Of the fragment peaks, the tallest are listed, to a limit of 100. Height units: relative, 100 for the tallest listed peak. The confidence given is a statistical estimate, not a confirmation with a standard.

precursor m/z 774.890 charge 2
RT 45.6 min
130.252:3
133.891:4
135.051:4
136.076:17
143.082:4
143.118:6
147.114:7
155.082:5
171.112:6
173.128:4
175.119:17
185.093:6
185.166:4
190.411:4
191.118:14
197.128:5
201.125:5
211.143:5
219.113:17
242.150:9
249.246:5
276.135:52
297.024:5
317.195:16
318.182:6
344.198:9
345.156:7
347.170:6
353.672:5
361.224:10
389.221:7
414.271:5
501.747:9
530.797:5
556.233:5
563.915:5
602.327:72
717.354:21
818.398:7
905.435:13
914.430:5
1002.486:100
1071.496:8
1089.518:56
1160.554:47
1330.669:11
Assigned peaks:
mz,ion
143.082,int. AA
143.118,int. GL-CO
171.112,int. GL
173.128,int. LS-CO
175.119,y1
185.093,int. SP
191.118,a2
201.125,int. LS
219.113,b2
276.135,b3
317.195,y3
318.182,int. FGL
361.224,a4
389.221,b4
602.327,y6
717.354,y7
818.398,y8
1160.554,y12
1330.669,y14
Candidates:
  AFGLSSPATN(+0.98)GLDAAR: 0.99
Mods: deamidation on N10
Formula: C66H105N19O24
Bonds covered: 8 of 15

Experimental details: Conditions of this sample: organism: Colpophyllia natans; material: coral nubbin (tissue with skeleton). Protease for the digest: trypsin. The instrument used was Orbitrap Fusion Lumos.